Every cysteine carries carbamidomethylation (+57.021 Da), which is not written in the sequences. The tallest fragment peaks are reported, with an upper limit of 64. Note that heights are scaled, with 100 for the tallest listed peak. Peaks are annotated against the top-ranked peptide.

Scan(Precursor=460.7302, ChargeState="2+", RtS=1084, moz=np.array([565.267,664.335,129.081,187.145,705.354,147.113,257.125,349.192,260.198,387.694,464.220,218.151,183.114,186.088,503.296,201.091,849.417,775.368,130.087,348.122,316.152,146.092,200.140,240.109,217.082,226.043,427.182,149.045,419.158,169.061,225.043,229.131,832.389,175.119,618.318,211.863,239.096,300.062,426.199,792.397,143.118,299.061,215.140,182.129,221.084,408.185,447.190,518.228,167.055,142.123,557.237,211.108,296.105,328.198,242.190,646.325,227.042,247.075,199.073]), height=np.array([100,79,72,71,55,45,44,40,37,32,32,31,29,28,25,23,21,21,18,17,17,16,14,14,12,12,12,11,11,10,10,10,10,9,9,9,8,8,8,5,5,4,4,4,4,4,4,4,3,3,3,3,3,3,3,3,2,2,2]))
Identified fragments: 147.113 y1; 218.151 y2; 349.192 y3; 464.220 y4; 565.267 y5; 664.335 y6; 792.397 y7; 849.417 y8; 257.125 b3; 130.087 y1-NH3; 200.140 y2-H2O; 447.190 y4-NH3; 646.325 y6-H2O; 775.368 y7-NH3; 387.694 y7-H2O²⁺; 832.389 y8-NH3; 229.131 a3; 186.088 internal GQ; 199.073 internal TD-H2O; 217.082 internal TD; 247.075 internal DM; 316.152 internal VTD; 348.122 internal TDM; 419.158 internal TDMA
Sequence: AGQVTDMAK, secure, 99%
Elemental formula: C37H65N11O14S
Calculated mass: 919.4433 Da
Intensity explained: 54%
Bonds covered: 8 of 8
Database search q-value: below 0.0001
Protein match: Tellurite resistance TerB family protein (BruAb1_0886, Q57DN3)
Taxon: Brucella abortus
Precursor neutral mass: 919.446 Da

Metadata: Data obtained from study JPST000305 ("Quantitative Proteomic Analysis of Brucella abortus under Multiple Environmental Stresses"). The material is from Brucella abortus. Sample conditions: strain: 104-M; material: cells. Enzyme: trypsin. The mass spectrometer was Q Exactive.